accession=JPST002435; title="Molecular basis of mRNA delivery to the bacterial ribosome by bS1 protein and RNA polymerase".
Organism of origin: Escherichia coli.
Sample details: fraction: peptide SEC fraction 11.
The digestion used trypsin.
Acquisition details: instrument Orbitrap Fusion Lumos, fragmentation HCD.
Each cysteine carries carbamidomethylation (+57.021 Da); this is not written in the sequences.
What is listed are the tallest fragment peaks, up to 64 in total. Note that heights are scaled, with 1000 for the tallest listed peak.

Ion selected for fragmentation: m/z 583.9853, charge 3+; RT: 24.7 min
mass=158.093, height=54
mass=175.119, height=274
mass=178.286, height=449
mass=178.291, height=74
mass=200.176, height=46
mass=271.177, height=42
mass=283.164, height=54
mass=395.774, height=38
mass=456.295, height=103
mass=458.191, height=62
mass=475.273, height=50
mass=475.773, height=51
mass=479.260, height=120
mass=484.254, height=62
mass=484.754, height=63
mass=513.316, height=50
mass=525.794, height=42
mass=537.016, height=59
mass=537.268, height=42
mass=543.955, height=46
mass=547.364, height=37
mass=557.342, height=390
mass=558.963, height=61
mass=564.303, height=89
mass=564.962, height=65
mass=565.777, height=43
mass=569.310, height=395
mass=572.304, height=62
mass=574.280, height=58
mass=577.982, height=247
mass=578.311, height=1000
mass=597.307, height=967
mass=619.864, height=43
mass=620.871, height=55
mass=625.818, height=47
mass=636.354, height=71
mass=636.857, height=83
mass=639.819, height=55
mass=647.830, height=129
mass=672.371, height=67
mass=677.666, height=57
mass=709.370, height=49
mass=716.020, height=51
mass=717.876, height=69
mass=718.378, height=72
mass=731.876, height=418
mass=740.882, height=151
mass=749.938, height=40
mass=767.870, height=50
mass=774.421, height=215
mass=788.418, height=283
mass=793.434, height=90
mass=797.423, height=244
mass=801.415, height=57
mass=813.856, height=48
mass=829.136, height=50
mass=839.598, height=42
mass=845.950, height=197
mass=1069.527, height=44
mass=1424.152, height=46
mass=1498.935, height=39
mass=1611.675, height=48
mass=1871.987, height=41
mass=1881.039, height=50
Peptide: RIGHTVEREDTPAIR (confidence 99%)
PTMs: none
Molecular formula: C73H124N26O24
Calculated mass: 1748.9282 Da
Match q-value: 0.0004
Observed mass: 1748.934 Da
Identified fragments: 578.311 prec-NH3^3+, 597.307 b10^2+, 731.876 b13^2+, 557.342 y5, 788.418 b14^2+, 175.119 y1, 577.982 prec-H2O^3+, 797.423 y14^2+, 740.882 y13^2+, 647.830 b11^2+, 479.260 y8^2+, 456.295 y4, 793.434 b7, 672.371 y6, 801.415 y7, 283.164 b5^2+, 158.093 y1-NH3, 475.773 b8^2+ iso1, 475.273 b8^2+, 1069.527 y9-NH3, 271.177 y2-NH3